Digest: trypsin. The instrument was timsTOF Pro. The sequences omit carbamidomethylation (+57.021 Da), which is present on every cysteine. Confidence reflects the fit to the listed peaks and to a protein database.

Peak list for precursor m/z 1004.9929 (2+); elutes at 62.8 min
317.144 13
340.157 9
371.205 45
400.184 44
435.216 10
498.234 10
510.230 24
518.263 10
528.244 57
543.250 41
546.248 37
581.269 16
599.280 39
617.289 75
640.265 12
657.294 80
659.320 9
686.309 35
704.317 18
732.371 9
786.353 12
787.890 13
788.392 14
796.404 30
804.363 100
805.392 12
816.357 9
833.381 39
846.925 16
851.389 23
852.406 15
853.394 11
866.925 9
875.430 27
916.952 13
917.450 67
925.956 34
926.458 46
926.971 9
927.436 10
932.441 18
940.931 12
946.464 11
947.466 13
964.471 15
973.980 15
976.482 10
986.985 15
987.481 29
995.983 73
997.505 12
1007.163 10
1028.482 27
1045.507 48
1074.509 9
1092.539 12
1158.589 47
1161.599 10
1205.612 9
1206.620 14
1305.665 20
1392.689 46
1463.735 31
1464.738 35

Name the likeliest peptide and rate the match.
GTTGTQASFLQLFNGDHSK
Conf.: 99%

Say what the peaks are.
mz,ion
371.21,y3+
543.25,y5+
657.29,y6+
804.36,y7+
917.45,y8+
1045.51,y9+
1158.59,y10+
1305.67,y11+
1392.69,y12+
1463.74,y13+
732.37,y13++
796.40,y14++
846.93,y15++
875.43,y16++
925.96,y17++
976.48,y18++
317.14,b4+
546.25,b6+
617.29,b7+
704.32,b8+
851.39,b9+
964.47,b10+
1092.54,b11+
1205.61,b12+
640.27,y6-NH3+
786.35,y7-H2O+
1028.48,y9-NH3+
787.89,y14-NH3++
866.93,y16-NH3++
916.95,y17-H2O++
400.18,b5-H2O+
528.24,b6-H2O+
599.28,b7-H2O+
686.31,b8-H2O+
833.38,b9-H2O+
946.46,b10-H2O+
1074.51,b11-H2O+
995.98,prec-H2O++
788.39,y14-NH3++ isotope
926.46,y17++ isotope
947.47,b10-H2O+ isotope
1464.74,y13+ isotope

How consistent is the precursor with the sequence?
By calculation the m/z is 1004.9898, which means an error of +3.1 ppm.

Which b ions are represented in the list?
b4, b6, b7, b8, b9, b10, b11 and b12.

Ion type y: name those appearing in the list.
y3, y5, y6, y7, y8, y9, y10, y11, y12, y13, y14, y15, y16, y17 and y18.